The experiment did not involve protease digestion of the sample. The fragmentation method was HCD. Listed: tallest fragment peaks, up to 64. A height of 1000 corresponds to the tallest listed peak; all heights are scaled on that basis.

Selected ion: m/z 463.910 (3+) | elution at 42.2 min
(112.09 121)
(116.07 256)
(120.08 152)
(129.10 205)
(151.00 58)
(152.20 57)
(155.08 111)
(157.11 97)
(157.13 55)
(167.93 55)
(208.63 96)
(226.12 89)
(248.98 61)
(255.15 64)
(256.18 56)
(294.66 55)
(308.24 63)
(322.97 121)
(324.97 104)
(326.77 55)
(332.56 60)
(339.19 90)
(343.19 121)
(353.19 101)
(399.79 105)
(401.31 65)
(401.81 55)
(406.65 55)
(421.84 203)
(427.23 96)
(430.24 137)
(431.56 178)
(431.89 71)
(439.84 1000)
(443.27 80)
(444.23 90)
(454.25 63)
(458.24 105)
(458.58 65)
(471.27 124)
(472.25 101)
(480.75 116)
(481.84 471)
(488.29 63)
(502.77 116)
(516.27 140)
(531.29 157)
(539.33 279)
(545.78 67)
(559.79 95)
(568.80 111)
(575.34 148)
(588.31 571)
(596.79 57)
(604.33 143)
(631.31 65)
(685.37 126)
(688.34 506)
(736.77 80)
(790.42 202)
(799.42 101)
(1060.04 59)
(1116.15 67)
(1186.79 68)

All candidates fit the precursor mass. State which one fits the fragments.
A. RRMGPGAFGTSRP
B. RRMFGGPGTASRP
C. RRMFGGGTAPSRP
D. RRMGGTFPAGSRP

Option B, RRMFGGPGTASRP.

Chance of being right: 0.99
Annotation: 116.07 -> y1, 430.24 -> y4, 531.29 -> y5, 588.31 -> y6, 294.66 -> y6²⁺, 685.37 -> y7, 343.19 -> y7²⁺, 799.42 -> y9, 157.11 -> b2²⁺, 353.19 -> b6²⁺, 480.75 -> b9²⁺, 516.27 -> b10²⁺, 559.79 -> b11²⁺, 255.15 -> y2-NH3, 427.23 -> b3-NH3, 631.31 -> b5-NH3, 688.34 -> b6-NH3, 458.24 -> p-NH3³⁺, 112.09 -> Imm-R-NH3, 120.08 -> Imm-F